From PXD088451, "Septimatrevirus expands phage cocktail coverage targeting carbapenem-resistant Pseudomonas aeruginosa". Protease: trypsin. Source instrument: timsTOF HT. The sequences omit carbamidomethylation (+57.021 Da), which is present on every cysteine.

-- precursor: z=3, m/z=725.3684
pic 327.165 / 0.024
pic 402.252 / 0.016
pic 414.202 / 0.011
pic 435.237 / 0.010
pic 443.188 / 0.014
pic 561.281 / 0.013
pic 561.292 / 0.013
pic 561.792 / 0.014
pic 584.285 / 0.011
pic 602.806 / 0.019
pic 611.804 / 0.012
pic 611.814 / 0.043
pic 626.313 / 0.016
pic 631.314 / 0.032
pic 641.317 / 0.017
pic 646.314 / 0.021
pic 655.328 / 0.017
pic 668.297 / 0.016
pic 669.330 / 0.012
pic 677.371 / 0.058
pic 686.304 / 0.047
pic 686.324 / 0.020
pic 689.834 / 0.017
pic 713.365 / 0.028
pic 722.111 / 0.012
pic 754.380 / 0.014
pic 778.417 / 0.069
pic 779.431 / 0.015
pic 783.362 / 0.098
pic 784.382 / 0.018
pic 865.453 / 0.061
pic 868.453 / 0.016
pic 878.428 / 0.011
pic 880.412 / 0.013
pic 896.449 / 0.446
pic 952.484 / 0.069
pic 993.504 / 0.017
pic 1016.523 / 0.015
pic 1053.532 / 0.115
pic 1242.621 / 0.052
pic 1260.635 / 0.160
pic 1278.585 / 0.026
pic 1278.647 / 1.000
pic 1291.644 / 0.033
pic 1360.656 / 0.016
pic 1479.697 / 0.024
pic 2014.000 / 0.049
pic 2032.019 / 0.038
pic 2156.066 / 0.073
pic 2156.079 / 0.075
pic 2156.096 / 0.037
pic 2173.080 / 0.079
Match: AAQGDKDPIPQTSSTGFANLR (99%)
Mods: none | Molecular formula: C92H148N28O33 | Precursor mass error: +3.2 ppm | Bond coverage: 12 of 20 | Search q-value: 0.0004 | Source protein: Tail fiber protein (A0A6M4B7C7) | Location: 35-55 | Residues whose order the peaks leave open: Q3-D5, K6-D7, G16-A18, N19-R21
Fragment matches:
| m/z | ion |
|---|---|
| 327.165 | internal PQT |
| 402.252 | y3 |
| 443.188 | b5 |
| 561.281 | b11(2+) |
| 602.806 | b12-H2O(2+) |
| 611.804 | b12(2+) |
| 631.314 | y12-NH3(2+) |
| 646.314 | b13-H2O(2+) |
| 655.328 | b13(2+) |
| 668.297 | b7-H2O |
| 677.371 | y6 |
| 686.304 | b7 |
| 689.834 | b14-H2O(2+) |
| 778.417 | y7 |
| 783.362 | b8 |
| 865.453 | y8 |
| 868.453 | a9 |
| 878.428 | b9-H2O |
| 896.449 | b9 |
| 952.484 | y9 |
| 993.504 | b10 |
| 1016.523 | y19(2+) |
| 1053.532 | y10 |
| 1260.635 | y12-H2O |
| 1278.647 | y12 |
| 1291.644 | b13-H2O |
| 1479.697 | b15-H2O |
| 2014.000 | y19-H2O |
| 2032.019 | y19 |